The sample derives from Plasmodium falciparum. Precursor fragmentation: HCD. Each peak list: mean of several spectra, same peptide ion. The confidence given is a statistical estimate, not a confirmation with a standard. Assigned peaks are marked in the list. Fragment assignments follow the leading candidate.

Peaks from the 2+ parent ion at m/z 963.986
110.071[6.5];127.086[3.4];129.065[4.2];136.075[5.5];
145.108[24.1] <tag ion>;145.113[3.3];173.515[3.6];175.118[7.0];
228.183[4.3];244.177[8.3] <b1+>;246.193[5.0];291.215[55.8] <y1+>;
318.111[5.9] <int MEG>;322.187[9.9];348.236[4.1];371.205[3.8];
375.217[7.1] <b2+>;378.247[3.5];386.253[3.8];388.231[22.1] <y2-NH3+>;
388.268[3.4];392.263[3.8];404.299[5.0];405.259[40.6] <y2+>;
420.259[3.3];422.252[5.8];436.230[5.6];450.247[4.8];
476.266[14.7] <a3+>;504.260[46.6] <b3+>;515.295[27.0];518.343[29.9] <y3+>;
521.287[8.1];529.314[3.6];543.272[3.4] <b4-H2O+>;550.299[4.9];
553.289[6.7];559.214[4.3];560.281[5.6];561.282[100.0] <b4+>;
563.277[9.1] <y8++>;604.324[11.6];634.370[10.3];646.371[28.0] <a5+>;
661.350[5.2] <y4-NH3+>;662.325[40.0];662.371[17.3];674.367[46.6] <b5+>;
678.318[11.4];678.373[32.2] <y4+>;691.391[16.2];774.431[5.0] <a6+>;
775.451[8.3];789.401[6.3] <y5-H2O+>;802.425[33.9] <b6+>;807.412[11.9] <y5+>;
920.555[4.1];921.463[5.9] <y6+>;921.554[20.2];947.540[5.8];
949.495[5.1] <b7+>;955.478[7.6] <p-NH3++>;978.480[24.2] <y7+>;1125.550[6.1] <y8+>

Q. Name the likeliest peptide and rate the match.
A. [+144.1021]-VMEGLQFGNEC[+57.0215]LNK[+144.1021] 0.99

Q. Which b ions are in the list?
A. b1, b2, b3, b4, b5, b6 and b7.

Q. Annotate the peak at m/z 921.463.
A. The identity of the m/z 921.463 peak is y6+: the last 6 residues (NECLNK), charge 1+.

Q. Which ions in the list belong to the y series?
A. y1, y2, y3, y4, y5, y6, y7 and y8.